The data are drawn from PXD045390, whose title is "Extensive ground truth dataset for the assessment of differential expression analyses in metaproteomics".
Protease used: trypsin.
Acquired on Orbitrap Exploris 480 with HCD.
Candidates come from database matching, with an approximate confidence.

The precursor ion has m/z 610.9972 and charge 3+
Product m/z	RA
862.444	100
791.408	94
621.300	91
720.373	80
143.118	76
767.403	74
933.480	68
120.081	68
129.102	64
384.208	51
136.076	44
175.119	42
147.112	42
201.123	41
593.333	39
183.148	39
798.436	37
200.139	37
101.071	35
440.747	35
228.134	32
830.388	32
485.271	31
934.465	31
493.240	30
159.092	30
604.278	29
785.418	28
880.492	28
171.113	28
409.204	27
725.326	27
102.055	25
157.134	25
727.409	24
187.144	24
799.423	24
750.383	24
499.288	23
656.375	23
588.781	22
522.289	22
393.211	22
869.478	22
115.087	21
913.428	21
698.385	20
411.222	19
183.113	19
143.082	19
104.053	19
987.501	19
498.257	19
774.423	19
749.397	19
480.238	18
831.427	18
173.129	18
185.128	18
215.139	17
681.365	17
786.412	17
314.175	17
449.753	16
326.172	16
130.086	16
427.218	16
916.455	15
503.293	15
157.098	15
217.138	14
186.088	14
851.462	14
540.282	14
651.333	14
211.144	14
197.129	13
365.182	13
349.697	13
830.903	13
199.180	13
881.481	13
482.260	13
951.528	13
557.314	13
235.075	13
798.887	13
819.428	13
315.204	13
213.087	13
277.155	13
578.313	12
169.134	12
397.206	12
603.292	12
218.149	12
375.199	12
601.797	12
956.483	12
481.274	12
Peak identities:
- y8, 862.444
- y7, 791.408
- y5, 621.300
- y6, 720.373
- b8-H2O, 767.403
- y9, 933.480
- y1-H2O, 129.102
- y1, 147.112
- y2-NH3, 201.123
- a2, 200.139
- a1, 101.071
- b2, 228.134
- y4, 493.240
- y5-NH3, 604.278
- b8, 785.418
- b9-H2O, 880.492
- y7-CH4SO, 727.409
- b5, 499.288
- y6-CH4SO, 656.375
- y9-CH4SO, 869.478
- b7, 698.385
- b4-NH3, 411.222
- imm(M), 104.053
- b7-NH3, 681.365
- y1-NH3, 130.086
- y9-NH3, 916.455
- y3, 365.182
- b9-NH3, 881.481
- b5-NH3, 482.260
- b10-H2O, 951.528
- y2, 218.149
- b5-H2O, 481.274
Best candidate: QVSLAQASLAAAVQQM(ox)AK (0.99)
Modified residues: oxidation on M16
Formula: C77H135N23O26S
Precursor error: +1.5 ppm
Matched intensity: 44%
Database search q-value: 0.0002
Neutral mass: 1829.970 Da